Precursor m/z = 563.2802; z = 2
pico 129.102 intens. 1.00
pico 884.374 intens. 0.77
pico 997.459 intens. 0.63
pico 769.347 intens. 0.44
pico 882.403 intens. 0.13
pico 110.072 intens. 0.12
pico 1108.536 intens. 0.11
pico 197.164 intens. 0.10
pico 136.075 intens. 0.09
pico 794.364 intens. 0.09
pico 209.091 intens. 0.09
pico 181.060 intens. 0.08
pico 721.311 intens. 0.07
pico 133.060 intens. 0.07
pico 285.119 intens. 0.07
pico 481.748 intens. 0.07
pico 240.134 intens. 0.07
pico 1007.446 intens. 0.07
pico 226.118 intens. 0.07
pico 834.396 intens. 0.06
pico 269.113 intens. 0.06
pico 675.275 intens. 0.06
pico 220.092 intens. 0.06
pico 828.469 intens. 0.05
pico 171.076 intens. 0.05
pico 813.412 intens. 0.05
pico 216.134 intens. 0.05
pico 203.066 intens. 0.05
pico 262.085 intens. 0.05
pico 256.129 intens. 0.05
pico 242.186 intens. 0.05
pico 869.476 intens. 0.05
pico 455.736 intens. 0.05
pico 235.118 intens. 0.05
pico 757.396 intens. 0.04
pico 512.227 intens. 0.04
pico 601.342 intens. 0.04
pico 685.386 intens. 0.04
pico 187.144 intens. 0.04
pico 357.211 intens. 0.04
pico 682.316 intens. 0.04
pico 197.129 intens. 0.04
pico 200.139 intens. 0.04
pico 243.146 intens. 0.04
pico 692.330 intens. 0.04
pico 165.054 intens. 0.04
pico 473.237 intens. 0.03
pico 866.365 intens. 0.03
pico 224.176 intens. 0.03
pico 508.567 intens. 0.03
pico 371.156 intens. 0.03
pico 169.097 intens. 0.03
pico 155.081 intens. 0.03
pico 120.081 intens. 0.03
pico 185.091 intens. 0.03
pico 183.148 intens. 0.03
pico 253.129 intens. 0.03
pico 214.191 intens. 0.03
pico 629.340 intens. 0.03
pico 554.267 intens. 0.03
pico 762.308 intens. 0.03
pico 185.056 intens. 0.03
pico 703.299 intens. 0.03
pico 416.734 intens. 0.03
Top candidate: KLDSQRESY [99%]
Mods: none
Formula: C47H76N14O18
Error: -0.3 ppm
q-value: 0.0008
Source protein: D-aspartate oxidase 3 (ddo-3, O01739)
Residues: 117-125
Species: Caenorhabditis elegans
Observed mass: 1124.546 Da
Termini: one end was not made by the enzyme
Order taken from the database: Q5-E7, S8-Y9
What each peak is:
269.113 → y2
682.316 → y5
769.347 → y6
884.374 → y7
997.459 → y8
242.186 → b2
357.211 → b3
866.365 → y7-H2O
224.176 → b2-H2O
214.191 → a2
136.075 → imm Y

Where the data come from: The specimen is from Caenorhabditis elegans. The sample: strain: syp-4::ha(ie29); gfp::cosa-1(meIs8); genotype: HA-tagged SYP-4, GFP-tagged COSA-1; material: meiotic nuclei from germline; time: young adult (48 hours after L1); medium: peptone-enriched nematode growth medium with E. coli OP50; treatment: bait: anti-HA antibody (SYP-4::HA); extract: anti-HA immunoprecipitation, in-gel digestion. Digest: chymotrypsin.